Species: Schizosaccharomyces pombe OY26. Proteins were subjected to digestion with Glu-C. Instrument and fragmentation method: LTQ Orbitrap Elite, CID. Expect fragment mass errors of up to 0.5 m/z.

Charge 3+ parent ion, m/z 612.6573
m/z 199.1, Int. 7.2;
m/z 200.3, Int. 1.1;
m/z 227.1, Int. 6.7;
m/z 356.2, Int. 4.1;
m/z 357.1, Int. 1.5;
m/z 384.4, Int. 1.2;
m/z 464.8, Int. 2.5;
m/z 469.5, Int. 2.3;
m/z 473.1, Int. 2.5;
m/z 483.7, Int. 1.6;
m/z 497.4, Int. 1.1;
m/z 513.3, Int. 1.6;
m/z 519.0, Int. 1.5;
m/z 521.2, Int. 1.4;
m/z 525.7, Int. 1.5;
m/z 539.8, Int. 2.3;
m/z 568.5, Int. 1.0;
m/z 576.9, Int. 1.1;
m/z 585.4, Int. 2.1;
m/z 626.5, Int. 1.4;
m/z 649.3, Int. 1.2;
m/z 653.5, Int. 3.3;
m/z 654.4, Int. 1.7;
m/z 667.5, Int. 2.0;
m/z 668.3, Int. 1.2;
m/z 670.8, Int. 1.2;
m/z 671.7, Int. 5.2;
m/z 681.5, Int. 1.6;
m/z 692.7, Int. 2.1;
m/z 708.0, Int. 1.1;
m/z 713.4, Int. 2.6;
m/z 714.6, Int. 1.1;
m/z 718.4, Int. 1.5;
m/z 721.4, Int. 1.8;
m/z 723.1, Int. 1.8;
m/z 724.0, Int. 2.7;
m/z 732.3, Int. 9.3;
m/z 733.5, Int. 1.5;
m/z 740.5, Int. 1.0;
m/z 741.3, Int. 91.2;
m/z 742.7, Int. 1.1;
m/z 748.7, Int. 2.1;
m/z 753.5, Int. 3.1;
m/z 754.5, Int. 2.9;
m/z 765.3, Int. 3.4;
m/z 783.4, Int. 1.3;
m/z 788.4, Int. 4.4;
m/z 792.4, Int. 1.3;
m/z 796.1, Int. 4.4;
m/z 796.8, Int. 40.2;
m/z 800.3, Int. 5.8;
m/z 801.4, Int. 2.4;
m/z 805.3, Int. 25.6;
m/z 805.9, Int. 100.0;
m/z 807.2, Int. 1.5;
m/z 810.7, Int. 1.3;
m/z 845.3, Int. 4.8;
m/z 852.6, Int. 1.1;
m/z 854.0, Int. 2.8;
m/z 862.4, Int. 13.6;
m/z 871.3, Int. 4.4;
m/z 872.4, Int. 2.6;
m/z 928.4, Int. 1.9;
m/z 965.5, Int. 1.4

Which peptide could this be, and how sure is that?
IIEPSLKALASKYNC(+57.02)E [secure, 99%]

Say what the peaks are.
741.3: y13++, 796.8: y14-H2O++ or y14-NH3++, 805.3: y14++, 862.4: y15++, 732.3: y13-NH3++ or y13-H2O++, 227.1: b2, 800.3: y6, 871.3: y7, 356.2: b3, 653.5: b6, 753.5: a7, 713.4: y5, 872.4: y7 isotope, 801.4: y6 isotope, 654.4: b6 isotope, 714.6: y5 isotope

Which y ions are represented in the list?
y5, y6, y7, y13, y14 and y15.